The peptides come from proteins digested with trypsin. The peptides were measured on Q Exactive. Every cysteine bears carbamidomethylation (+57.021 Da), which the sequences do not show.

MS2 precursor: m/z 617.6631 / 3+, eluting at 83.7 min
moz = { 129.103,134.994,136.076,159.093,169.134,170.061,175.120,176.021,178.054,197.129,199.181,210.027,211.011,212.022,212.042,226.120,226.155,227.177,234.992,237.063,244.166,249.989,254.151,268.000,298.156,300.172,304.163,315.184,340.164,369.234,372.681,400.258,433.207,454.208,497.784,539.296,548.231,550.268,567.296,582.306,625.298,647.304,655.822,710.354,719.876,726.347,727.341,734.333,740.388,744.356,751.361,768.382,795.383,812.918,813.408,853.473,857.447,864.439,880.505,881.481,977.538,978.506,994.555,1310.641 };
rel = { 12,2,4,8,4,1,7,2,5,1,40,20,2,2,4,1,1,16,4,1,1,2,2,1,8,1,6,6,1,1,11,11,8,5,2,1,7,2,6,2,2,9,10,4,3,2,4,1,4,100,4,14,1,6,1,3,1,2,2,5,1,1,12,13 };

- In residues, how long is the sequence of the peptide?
  It contains 15 residues.

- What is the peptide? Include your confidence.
  IIWKPQNNIPVDEER
Chance of being right: 0.99

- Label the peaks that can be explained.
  [(744.36, "y6"), (199.18, "a2"), (227.18, "b2"), (1310.64, "y11"), (994.56, "b8"), (372.68, "y6++"), (655.82, "y11++"), (647.30, "y5"), (433.21, "y3"), (159.09, "imm. W"), (175.12, "y1"), (548.23, "y4"), (315.18, "int(WK)"), (812.92, "y13++"), (304.16, "y2"), (567.30, "int(PQNNI)"), (454.21, "int(PQNN)"), (727.34, "y6-NH3"), (169.13, "int(PV-CO)"), (719.88, "y12++"), (880.51, "b7"), (497.78, "b8++"), (726.35, "y6-H2O"), (340.16, "int(PQN)"), (857.45, "y7"), (300.17, "int(IW)"), (197.13, "int(PV)"), (226.12, "int(PQ)"), (226.16, "int(KP)"), (977.54, "b8-NH3")]

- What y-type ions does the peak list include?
  y1, y2, y3, y4, y5, y6, y7, y11, y12 and y13.

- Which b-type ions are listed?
  b2, b7 and b8.